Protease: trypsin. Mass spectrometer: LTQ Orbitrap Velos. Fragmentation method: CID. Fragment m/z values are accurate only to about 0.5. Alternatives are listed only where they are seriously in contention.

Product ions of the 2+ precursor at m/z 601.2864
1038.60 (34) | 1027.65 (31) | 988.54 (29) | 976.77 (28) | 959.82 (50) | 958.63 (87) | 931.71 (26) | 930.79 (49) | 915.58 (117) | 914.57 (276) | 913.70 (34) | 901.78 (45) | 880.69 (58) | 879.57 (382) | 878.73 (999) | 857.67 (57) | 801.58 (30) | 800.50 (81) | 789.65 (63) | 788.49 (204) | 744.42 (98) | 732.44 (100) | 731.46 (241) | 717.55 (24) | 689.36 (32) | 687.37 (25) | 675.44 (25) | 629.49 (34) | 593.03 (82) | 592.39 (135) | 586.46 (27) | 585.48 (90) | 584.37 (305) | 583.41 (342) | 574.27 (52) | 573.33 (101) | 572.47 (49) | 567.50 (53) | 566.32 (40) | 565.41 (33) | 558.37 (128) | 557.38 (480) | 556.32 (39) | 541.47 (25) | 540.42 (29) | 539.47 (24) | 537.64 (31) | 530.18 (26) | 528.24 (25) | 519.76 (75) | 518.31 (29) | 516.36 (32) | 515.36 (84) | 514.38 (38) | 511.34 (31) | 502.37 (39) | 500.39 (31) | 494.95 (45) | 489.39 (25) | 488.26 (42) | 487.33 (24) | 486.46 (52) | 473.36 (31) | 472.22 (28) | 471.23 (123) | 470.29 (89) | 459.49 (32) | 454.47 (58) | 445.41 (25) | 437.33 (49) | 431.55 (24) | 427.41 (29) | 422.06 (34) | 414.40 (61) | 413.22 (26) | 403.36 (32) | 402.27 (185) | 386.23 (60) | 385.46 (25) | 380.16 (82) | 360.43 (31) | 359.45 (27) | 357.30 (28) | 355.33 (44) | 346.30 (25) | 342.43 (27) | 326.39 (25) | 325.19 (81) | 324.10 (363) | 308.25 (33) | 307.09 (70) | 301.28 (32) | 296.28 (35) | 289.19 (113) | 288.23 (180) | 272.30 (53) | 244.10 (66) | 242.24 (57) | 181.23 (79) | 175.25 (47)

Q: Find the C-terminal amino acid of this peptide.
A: Arginine, symbol R.

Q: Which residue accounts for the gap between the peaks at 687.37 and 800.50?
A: The peaks are 113.13 apart, matching leucine or isoleucine (L/I) with residue mass 113.08.

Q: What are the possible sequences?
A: YC(+57.02)FESLLNR (0.99)

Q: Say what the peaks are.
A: y1+ 175.25, y2+ 289.19, y3+ 402.27, y4+ 515.36, y6+ 731.46, y7+ 878.73, y8+ 1038.60, b2+ 324.10, b3+ 471.23, b5+ 687.37, b6+ 800.50, parent-H2O++ 592.39, y3+ isotope 403.36, b3+ isotope 472.22, y4+ isotope 516.36, y6+ isotope 732.44, b6+ isotope 801.58, y7+ isotope 879.57

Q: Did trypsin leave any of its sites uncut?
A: No, none.

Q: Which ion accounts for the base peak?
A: That peak, m/z 878.73, is y7+: the last 7 residues (FESLLNR), charge 1+.